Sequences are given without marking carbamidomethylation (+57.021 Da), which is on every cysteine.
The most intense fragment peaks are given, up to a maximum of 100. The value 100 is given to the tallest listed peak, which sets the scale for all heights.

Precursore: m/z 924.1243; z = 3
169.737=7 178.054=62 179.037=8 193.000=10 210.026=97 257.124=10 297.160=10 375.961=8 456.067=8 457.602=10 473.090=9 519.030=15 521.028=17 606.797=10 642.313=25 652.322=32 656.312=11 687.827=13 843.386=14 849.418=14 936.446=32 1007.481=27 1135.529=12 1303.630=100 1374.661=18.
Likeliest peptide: ISEEQQQLQQALAPAQASSNSSTPTR [highly likely, 90%]
Modified residues: none | Molecular formula: C113H188N36O45 | Theoretical neutral mass: 2769.3529 Da | Error: -0.7 ppm | Intensity explained: 49% | Bond coverage: 7 of 25 | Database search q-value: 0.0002 | Protein's organism: Homo sapiens | Neutral mass: 2769.351 Da
What each peak is: 257.12 [int. QQ]; 297.16 [int. PAQ]; 652.32 [y13^2+]; 687.83 [y14^2+]; 843.39 [b7]; 849.42 [y8]; 936.45 [y9]; 1007.48 [y10]; 1135.53 [y11]; 1303.63 [y13]; 1374.66 [y14]

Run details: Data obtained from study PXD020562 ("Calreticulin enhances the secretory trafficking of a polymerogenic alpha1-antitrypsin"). organism=Homo sapiens. Conditions of this sample: strain: Huh7.5; material: hepatoma cells; treatment: transfected with eYFP-ATZ; extract: GFP-Trap pull-down of eYFP-ATZ. Enzyme used for proteolysis: trypsin. Fragmented by HCD.